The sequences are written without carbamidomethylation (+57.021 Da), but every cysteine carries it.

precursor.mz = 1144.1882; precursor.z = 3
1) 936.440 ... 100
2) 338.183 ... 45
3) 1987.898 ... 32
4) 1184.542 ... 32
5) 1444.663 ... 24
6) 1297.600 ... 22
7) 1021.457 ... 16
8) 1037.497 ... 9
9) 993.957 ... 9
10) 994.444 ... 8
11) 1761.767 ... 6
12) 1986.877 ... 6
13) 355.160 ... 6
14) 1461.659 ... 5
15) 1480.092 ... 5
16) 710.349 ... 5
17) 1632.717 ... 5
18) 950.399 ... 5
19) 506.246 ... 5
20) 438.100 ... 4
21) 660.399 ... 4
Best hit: ASDGTKANFEYLFPQEGNYNFTPESLGDYR - 90%
PTMs: none
Chemical formula: C154H216N38O52
Monoisotopic mass: 3429.5426 Da
Bonds covered: 11 of 29
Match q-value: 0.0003
Organism: Nitrososphaera viennensis
Measured neutral mass: 3429.543 Da
Peak identities:
m/z 338.183: y2 +YR
m/z 710.349: y6
m/z 936.440: y8 +PE
m/z 1037.497: y9 +T
m/z 1461.659: y12 +YNF
m/z 1632.717: y14 +GN
m/z 1761.767: y15 +E
m/z 1986.877: y17 +PQ
m/z 993.957: y17 2+
m/z 1021.457: b10
m/z 1184.542: b11 +Y
m/z 1297.600: b12 +L
m/z 1444.663: b13 +F
m/z 355.160: int PQE

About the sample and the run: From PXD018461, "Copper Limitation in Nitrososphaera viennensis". Organism: Nitrososphaera viennensis EN76. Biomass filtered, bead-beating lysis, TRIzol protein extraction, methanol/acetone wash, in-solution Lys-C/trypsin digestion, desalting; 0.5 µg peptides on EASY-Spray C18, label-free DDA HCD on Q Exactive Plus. Recorded for this sample: strain: EN76; material: cells; treatment: copper limitation (TETA chelator); time: 13 days; extract: TRIzol protein extract. Digest: trypsin. Source instrument: Q Exactive Plus. The peak lists were processed by MaxQuant, which moves fragments of known charge to their 1+ m/z.